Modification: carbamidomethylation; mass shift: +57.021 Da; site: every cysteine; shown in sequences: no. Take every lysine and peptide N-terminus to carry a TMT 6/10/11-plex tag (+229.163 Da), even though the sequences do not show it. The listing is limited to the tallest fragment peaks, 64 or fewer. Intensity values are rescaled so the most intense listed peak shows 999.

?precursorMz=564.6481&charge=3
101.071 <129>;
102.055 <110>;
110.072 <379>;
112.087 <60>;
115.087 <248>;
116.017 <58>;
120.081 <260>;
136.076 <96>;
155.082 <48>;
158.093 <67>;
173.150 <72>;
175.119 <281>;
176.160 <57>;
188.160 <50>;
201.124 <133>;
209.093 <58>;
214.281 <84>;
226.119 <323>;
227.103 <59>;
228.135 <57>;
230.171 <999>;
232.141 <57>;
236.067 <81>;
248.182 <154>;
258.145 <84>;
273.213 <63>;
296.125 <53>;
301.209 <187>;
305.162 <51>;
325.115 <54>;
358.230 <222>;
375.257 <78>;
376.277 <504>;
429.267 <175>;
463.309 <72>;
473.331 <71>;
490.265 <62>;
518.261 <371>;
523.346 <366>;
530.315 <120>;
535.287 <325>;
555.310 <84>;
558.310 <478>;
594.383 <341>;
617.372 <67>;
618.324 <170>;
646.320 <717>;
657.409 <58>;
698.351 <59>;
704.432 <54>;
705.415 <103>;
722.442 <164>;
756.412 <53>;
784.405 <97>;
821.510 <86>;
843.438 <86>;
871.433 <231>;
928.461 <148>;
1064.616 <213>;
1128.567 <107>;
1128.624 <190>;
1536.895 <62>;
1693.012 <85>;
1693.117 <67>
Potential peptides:
* QCQPQVQAFK, 0.99
Chemical formula: C69[13C]8H124N18[15N]2O20S
Calculated mass: 1690.9231 Da
Error: -0.3 ppm
Share of listed intensity explained: 46%
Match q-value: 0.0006
Protein match: Cytochrome c oxidase assembly factor 4 homolog, mitochondrial (COA4, Q9NYJ1)
Protein positions: 53-62
Organism: Homo sapiens
Residues whose order the peaks leave open: P4-Q5
Ions assigned:
ion	m/z
whole tag	230.171
b3	646.320
y1	376.277
b2	518.261
y2	523.346
y3	594.383
imm F	120.081
b5	871.433
b1	358.230
a3	618.324
y4	722.442
imm Q	101.071
y4-NH3	705.415
a5	843.438
y5	821.510
a2	490.265
y4-H2O	704.432

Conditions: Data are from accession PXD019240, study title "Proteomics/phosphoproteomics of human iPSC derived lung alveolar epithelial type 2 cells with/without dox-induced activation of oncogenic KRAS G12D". Organism: Homo sapiens. The sample: strain: iPSC line with NKX2-1 GFP and SFTPC tdTomato reporters; material: iPSC-derived alveolar epithelial type 2 cells; genotype: doxycycline-inducible KRAS G12D in AAVS1; extract: whole proteome; tmt mix: doxycycline vs vehicle. Enzymatic digestion was performed using trypsin. Acquired on Q Exactive HF-X. The peak lists were processed by MaxQuant, which moves fragments of known charge to their 1+ m/z.